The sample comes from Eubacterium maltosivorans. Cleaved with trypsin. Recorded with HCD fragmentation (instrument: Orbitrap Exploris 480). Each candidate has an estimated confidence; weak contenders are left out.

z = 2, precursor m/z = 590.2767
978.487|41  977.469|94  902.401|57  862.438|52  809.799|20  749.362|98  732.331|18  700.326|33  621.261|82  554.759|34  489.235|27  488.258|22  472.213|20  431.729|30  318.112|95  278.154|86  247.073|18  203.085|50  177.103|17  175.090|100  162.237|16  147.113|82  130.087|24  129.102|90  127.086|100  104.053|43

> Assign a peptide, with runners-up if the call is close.
1. AMDIKNNDMK (very high, 99%)

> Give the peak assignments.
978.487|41[n/a]  977.469|94[y8]  902.401|57[b8]  862.438|52[y7]  809.799|20[n/a]  749.362|98[y6]  732.331|18[y6-NH3]  700.326|33[n/a]  621.261|82[y5]  554.759|34[y9 2+]  489.235|27[y8 2+]  488.258|22[n/a]  472.213|20[internal KNND]  431.729|30[y7 2+]  318.112|95[b3]  278.154|86[y2]  247.073|18[internal MD]  203.085|50[b2]  177.103|17[n/a]  175.090|100[a2]  162.237|16[n/a]  147.113|82[y1]  130.087|24[y1-NH3]  129.102|90[y1-H2O]  127.086|100[n/a]  104.053|43[imm(M)]

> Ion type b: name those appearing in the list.
b2, b3 and b8.

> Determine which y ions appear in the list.
y1, y2, y5, y6, y7, y8 and y9.